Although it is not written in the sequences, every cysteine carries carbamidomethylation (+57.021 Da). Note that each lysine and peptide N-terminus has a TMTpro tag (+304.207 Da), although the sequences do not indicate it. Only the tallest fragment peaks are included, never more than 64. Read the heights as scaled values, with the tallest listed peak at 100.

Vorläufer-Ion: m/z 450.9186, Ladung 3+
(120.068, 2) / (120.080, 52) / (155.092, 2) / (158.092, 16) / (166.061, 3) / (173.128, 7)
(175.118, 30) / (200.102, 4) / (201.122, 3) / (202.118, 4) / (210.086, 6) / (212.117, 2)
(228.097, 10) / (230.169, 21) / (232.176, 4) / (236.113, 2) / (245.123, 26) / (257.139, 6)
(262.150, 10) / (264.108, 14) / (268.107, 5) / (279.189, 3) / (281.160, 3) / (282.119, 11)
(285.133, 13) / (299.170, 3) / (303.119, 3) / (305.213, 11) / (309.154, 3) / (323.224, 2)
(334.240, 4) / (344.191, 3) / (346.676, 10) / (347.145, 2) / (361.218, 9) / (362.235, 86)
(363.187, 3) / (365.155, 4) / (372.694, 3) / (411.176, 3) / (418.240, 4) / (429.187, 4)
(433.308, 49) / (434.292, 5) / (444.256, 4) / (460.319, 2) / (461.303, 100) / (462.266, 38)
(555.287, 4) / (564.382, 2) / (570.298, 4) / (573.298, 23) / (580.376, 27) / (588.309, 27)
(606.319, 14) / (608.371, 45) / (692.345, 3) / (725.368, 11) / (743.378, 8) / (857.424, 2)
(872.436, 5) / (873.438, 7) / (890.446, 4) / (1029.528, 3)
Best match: GVFH[Oxidation]QTVSR
Assignment confidence: 35%
Runners-up: none of these [65%]
Observed mass: 1349.734 Da
Ions assigned: y1 = 175.118, y2 = 262.150, y3 = 361.218, y4 = 462.266, y6 = 743.378, y7 = 890.446, b1 = 362.235, b2 = 461.303, b3 = 608.371, y1-NH3 = 158.092, y2-NH3 = 245.123, y3-NH3 = 344.191, y4-H2O = 444.256, y5-NH3 = 573.298, y6-H2O = 725.368, y6-H2O++ = 363.187, y7-H2O = 872.436, a1 = 334.240, a2 = 433.308, a3 = 580.376, int(TV-CO) = 173.128, int(TV) = 201.122, int(H[Oxidation]Q) = 282.119, int(FH[Oxidation]Q) = 429.187, imm. F = 120.080, intact tag = 305.213

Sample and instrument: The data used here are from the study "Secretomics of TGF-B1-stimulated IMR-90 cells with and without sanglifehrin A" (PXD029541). Taxonomy: Homo sapiens. Conditions of this sample: strain: IMR-90; material: lung fibroblast culture supernatant (secretome); method: TMT multiplexed, Orbitrap Fusion Lumos; extract: tryptic peptides. Proteins were subjected to digestion with trypsin.